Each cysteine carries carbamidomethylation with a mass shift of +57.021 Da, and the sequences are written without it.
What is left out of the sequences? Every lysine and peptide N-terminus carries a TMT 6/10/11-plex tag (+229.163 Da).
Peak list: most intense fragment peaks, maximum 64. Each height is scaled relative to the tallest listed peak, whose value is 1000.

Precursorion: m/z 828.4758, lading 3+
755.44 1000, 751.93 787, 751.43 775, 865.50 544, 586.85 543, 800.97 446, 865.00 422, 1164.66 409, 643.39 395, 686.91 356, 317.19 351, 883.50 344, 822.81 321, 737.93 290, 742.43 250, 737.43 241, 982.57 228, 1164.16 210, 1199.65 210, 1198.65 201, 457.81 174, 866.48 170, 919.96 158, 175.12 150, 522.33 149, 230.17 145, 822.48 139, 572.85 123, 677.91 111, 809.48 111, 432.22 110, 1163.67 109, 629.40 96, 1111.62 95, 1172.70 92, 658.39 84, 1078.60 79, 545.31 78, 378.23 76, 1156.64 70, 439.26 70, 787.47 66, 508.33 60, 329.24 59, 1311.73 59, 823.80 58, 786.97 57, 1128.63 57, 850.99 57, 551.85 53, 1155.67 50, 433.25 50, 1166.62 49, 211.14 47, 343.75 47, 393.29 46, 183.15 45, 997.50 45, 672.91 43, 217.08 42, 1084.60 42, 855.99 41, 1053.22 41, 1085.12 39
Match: VKVEEELSEVQPLIDAAR, confident
Chemical formula: C104[13C]8H189N25[15N]2O35; Order taken from the database: none
Fragment matches: 175.12 -> y1, 317.19 -> y3, 432.22 -> y4, 545.31 -> y5, 658.39 -> y6, 755.44 -> y7, 378.23 -> y7++, 883.50 -> y8, 982.57 -> y9, 1111.62 -> y10, 1198.65 -> y11, 1311.73 -> y12, 329.24 -> b1, 343.75 -> b2++, 393.29 -> b3++, 457.81 -> b4++, 522.33 -> b5++, 1172.70 -> b6, 586.85 -> b6++, 643.39 -> b7++, 686.91 -> b8++, 751.43 -> b9++, 800.97 -> b10++, 865.00 -> b11++, 737.43 -> y7-H2O, 865.50 -> y8-H2O, 866.48 -> y8-NH3, 433.25 -> y8-H2O++, 1155.67 -> b6-NH3, 677.91 -> b8-H2O++, 742.43 -> b9-H2O++, 855.99 -> b11-H2O++, 822.48 -> parent-H2O+++, 822.81 -> parent-NH3+++, 183.15 -> int(PL-CO), 211.14 -> int(PL), 217.08 -> int(SE), 439.26 -> int(PLID), 230.17 -> whole tag, 751.93 -> b9++ isotope, 1199.65 -> y11 isotope

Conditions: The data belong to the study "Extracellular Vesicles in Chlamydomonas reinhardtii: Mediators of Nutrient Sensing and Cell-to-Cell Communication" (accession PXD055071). Species: Chlamydomonas reinhardtii. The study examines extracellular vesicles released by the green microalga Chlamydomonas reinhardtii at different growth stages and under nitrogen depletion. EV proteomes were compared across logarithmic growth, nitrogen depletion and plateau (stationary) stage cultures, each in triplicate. Digestion protease: trypsin. Setup: Orbitrap Fusion, HCD.